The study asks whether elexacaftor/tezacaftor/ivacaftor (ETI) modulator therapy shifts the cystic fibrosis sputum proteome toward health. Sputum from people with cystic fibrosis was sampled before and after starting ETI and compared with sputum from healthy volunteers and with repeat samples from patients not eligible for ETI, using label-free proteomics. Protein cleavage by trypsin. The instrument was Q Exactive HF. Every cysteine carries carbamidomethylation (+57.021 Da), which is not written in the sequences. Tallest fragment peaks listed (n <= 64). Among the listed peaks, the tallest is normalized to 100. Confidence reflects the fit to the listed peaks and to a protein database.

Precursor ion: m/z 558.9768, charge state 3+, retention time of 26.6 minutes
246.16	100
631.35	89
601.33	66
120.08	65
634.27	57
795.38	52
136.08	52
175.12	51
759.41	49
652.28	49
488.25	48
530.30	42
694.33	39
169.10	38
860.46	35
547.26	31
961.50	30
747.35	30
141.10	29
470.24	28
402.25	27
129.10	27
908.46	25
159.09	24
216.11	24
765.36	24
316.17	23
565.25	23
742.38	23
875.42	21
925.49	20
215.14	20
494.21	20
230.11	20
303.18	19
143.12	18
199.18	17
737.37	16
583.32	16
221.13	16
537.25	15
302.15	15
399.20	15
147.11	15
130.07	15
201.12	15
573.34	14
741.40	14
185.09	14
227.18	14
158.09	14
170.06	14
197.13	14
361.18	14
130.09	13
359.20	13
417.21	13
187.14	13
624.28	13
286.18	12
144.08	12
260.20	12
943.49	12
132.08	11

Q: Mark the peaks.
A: 175.12 y1, 303.18 y2, 402.25 y3, 530.30 y4, 631.35 y5, 759.41 y6, 860.46 y7, 961.50 y8, 169.10 b2, 316.17 b3, 417.21 b4, 488.25 b5, 601.33 b6, 158.09 y1-NH3, 741.40 y6-H2O, 742.38 y6-NH3, 943.49 y8-H2O, 399.20 b4-H2O, 470.24 b5-H2O, 583.32 b6-H2O, 141.10 a2, 573.34 a6, 187.14 int. LT-CO, 197.13 int. LT-H2O, 199.18 int. LL-CO, 215.14 int. LT, 227.18 int. LL, 230.11 int. TQ, 286.18 int. TAL, 120.08 imm. F

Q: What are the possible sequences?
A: PAFTALLTTQTQVQR
Estimated probability: 99%
Lower-ranked matches: none close

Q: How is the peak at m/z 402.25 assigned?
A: The m/z 402.25 peak is y3, meaning the last 3 residues (VQR), charge 1+.